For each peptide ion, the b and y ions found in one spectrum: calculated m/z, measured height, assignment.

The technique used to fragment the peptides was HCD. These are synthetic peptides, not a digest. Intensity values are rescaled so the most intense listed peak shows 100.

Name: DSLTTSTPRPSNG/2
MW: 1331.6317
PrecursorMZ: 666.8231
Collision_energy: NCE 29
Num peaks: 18
190.08 2 y2+
203.07 16 b2+
316.15 18 b3+
374.17 11 y4+
417.20 34 b4+
509.25 2 y10++
518.25 3 b5+
530.27 4 y5+
565.79 2 y11++
605.28 3 b6+
627.32 100 y6+
629.31 4 b12++
728.37 43 y7+
815.40 79 y8+
916.45 84 y9+
959.48 7 b9+
1017.50 64 y10+
1130.58 3 y11+

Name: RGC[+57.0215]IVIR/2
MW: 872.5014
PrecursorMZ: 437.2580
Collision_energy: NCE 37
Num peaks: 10
175.12 100 y1+
288.20 9 y2+
374.16 17 b3+
387.27 9 y3+
487.24 43 b4+
500.36 10 y4+
586.31 52 b5+
660.39 14 y5+
699.40 8 b6+
717.41 44 y6+

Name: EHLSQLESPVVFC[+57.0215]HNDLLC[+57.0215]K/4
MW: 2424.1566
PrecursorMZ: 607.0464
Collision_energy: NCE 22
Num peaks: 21
267.11 1 b2+
307.14 1 y2+
354.69 9 b6++
419.21 17 b7++
462.72 13 b8++
501.25 64 y12+++
530.26 32 y13+++
595.28 27 b5+
603.77 12 y9++
610.97 2 y15+++
653.31 23 y10++
702.84 14 y11++
708.37 24 b6+
751.37 100 y12++
762.38 2 y6+
794.88 86 y13++
837.41 19 b7+
859.41 24 y14++
915.95 2 y15++
924.44 14 b8+
1206.54 2 y9+